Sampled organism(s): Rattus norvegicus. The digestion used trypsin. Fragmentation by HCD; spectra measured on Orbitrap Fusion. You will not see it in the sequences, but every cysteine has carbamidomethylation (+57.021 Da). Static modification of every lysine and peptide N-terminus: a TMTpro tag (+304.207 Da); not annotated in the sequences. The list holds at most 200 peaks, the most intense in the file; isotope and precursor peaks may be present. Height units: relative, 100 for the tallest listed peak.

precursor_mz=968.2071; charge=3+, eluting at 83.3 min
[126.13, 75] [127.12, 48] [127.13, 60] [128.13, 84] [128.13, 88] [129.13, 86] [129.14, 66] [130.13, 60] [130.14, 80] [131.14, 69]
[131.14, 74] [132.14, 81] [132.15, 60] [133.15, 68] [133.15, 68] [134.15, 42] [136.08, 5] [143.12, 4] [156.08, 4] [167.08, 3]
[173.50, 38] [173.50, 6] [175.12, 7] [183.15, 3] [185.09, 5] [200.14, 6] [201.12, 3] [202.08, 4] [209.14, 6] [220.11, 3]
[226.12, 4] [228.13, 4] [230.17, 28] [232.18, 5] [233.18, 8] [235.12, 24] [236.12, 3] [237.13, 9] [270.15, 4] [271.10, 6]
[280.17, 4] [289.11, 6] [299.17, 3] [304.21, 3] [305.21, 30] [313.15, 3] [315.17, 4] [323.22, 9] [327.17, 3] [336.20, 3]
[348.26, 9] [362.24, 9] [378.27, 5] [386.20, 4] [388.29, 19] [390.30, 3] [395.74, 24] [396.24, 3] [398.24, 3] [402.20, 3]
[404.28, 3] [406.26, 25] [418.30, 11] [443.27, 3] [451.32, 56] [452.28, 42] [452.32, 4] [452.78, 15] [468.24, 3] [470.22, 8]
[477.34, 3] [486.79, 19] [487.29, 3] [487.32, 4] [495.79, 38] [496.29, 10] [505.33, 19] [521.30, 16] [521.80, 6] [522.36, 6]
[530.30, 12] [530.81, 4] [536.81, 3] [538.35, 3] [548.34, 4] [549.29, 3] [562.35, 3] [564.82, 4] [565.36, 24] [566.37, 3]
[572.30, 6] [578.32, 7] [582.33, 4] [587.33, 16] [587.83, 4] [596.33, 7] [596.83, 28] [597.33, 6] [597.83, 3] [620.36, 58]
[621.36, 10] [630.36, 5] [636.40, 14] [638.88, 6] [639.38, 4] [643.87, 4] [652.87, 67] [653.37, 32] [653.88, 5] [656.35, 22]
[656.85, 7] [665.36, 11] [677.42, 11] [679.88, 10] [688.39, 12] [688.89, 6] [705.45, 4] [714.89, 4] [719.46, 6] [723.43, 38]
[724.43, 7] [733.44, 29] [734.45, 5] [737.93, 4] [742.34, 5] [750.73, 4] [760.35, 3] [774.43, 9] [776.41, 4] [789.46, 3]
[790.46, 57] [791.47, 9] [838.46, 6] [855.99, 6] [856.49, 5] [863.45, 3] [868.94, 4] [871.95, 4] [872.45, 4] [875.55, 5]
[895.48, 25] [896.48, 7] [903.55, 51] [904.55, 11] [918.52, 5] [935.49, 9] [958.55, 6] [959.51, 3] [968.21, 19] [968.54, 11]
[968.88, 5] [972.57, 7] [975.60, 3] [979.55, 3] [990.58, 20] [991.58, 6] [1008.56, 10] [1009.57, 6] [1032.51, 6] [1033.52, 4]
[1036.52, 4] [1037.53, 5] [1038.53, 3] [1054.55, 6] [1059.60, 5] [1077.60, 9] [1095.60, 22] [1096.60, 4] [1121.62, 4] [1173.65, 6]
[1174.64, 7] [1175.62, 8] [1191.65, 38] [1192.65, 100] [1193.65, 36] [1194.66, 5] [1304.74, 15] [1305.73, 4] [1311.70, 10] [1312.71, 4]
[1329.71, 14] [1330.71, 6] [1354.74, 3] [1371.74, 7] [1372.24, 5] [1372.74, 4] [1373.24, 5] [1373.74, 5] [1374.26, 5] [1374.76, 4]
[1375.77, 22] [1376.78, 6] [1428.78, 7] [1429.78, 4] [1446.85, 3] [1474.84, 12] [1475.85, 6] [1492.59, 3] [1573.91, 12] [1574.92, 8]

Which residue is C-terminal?
K (lysine).

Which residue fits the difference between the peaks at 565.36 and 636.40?
It works out to 71.04, which fits alanine (A) (residue mass 71.04).

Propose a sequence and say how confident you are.
TVDLGLSSNIAVVHPSLGDSANK (confident)

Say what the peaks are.
1192.65 y9+, 128.13 reporter ion, 129.13 reporter ion, 128.13 reporter ion, 132.14 reporter ion, 130.14 reporter ion, 126.13 reporter ion, 131.14 reporter ion, 131.14 reporter ion, 133.15 reporter ion, 133.15 reporter ion, 129.14 reporter ion, 132.15 reporter ion, 127.13 reporter ion, 130.13 reporter ion, 620.36 b3+, 790.46 b5+, 451.32 y1+, 903.55 b6+, 127.12 reporter ion, 134.15 reporter ion, 1191.65 b9+, 723.43 y4+, 1193.65 y9+ M+1, 305.21 tag ion, 733.44 b4+, 596.83 y9++, 895.48 y6+, 406.26 b1+, 565.36 y2+, 235.12 internal HP, 656.35 y10-H2O++, 1095.60 y8+, 1375.77 b11+, 990.58 b7+, 505.33 b2+, 968.21 precursor+++, 1304.74 b10+, 636.40 y3+, 1329.71 y10+, 1573.91 b13+, 1474.84 b12+, 665.36 y10++, 968.54 precursor+++ M+1, 904.55 b6+ M+1, 621.36 b3+ M+1, 1008.56 y7+, 1311.70 y10-H2O+, 791.47 b5+ M+1, 237.13 internal VH, 1574.92 b13+ M+1, 1175.62 y9-NH3+, 470.22 internal PSLGD, 1174.64 b9-H2O+ M+1, 972.57 b7-H2O+, 656.85 y10-H2O++ M+1, 1428.78 y11+, 896.48 y6+ M+1, 724.43 y4+ M+1, 1376.78 b11+ M+1, 838.46 y5+, 289.11 internal SSN, 1330.71 y10+ M+1, 1173.65 b9-H2O+, 597.33 y9++ M+1, 271.10 internal SSN-H2O, 209.14 internal VH-CO, 991.58 b7+ M+1, 1475.85 b12+ M+1, 855.99 b14++, 1009.57 y7+ M+1, 200.14 internal NI-CO, 185.09 internal PS, 734.45 b4+ M+1, 1059.60 b8-H2O+, 968.88 precursor+++ M+2, 856.49 b14++ M+1, 1194.66 y9+ M+2, 875.55 a6+, 378.27 a1+, 202.08 internal SN, 1096.60 y8+ M+1, 1312.71 y10-H2O+ M+1, 228.13 internal NI, 452.32 y1+ M+1, 487.32 b2-H2O+, 1305.73 b10+ M+1, 548.34 y2-NH3+, 315.17 internal SNI, 1429.78 y11+ M+1, 705.45 a4+, 714.89 y11++, 386.20 internal SNIA, 236.12 internal HP M+1, 299.17 internal NIA, 1446.85 a12+, 201.12 internal LS, 398.24 internal NIAV, 167.08 internal PS-H2O, 336.20 internal VVH, 402.20 internal LSSN, 566.37 y2+ M+1, 477.34 a2+, 597.83 y9++ M+2